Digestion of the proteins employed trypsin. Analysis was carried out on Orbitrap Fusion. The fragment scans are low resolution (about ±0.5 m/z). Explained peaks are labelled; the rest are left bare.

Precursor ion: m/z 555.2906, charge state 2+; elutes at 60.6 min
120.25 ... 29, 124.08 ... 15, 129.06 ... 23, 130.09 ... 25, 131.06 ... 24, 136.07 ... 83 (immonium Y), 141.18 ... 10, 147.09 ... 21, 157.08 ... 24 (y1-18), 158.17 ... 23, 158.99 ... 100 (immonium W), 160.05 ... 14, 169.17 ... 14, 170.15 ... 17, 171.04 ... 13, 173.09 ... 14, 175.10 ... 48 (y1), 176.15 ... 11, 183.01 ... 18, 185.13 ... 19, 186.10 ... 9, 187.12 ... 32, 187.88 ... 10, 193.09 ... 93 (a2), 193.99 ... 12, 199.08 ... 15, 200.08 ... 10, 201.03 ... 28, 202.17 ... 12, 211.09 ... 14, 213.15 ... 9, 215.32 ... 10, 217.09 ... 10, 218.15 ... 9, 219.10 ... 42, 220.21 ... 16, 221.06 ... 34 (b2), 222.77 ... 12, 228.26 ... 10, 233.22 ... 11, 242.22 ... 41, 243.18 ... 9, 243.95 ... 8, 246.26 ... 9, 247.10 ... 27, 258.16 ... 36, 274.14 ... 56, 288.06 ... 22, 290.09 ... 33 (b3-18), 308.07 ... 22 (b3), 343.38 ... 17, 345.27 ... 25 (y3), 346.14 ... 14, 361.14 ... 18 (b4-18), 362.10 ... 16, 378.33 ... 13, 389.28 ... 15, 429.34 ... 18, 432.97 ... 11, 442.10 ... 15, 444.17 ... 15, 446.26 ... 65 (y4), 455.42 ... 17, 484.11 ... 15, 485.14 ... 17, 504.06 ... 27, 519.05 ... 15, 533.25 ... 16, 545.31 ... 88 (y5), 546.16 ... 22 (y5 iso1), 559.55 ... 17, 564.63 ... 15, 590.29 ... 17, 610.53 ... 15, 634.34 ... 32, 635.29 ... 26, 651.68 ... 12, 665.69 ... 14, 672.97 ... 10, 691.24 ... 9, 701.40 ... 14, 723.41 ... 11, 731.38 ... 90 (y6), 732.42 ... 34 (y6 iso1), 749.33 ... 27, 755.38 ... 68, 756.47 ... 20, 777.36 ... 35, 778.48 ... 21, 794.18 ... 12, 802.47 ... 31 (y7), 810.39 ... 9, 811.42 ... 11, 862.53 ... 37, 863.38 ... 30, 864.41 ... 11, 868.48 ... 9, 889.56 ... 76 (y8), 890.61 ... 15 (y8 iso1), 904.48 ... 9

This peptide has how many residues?
Its length is 10 residues.

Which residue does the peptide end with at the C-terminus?
That is arginine (R).

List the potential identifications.
GYSAWVTGIR, 0.99